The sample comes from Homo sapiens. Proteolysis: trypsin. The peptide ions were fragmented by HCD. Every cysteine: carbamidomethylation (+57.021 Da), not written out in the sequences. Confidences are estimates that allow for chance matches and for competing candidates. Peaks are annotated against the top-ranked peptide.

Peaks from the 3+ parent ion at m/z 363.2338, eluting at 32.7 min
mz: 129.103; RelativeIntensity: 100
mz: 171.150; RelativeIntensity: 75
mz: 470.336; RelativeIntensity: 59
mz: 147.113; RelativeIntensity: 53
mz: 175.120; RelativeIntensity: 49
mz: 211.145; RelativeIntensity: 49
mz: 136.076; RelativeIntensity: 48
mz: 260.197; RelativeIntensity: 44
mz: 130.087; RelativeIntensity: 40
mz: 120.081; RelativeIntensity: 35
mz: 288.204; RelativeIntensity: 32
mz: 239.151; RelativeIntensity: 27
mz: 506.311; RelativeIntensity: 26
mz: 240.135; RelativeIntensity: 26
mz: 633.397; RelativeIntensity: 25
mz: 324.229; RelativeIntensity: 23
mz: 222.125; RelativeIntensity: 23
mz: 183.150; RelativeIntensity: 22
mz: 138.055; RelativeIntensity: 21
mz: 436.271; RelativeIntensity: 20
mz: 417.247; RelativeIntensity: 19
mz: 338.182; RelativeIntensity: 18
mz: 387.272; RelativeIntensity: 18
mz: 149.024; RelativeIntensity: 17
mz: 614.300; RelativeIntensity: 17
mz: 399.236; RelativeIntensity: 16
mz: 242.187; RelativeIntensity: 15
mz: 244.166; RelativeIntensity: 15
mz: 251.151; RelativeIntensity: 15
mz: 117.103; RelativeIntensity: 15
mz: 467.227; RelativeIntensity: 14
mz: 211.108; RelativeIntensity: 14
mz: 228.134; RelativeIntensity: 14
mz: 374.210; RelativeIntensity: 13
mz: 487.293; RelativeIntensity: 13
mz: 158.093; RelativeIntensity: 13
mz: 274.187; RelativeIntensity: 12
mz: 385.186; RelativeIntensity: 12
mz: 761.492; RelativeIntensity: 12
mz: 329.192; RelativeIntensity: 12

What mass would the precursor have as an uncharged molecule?
1086.680 Da, the result of (m/z minus 1.00728) times 3.

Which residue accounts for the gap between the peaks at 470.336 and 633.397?
That is a gap of 163.061, so it matches tyrosine (Y) (residue mass 163.063).

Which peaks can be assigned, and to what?
129.103 y1-18
130.087 y1-17
136.076 Y immonium
147.113 y1
171.150 a2
242.187 y2-18
260.197 y2
324.229 internal-PLL
374.210 internal-YPL
470.336 y4
487.293 internal-YPLL
633.397 y5
761.492 y6

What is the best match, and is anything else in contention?
VVQKYPLLK
Certainty: very strong

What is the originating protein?
MAX gene-associated protein (MGA, Q8IWI9), residues 539 to 547.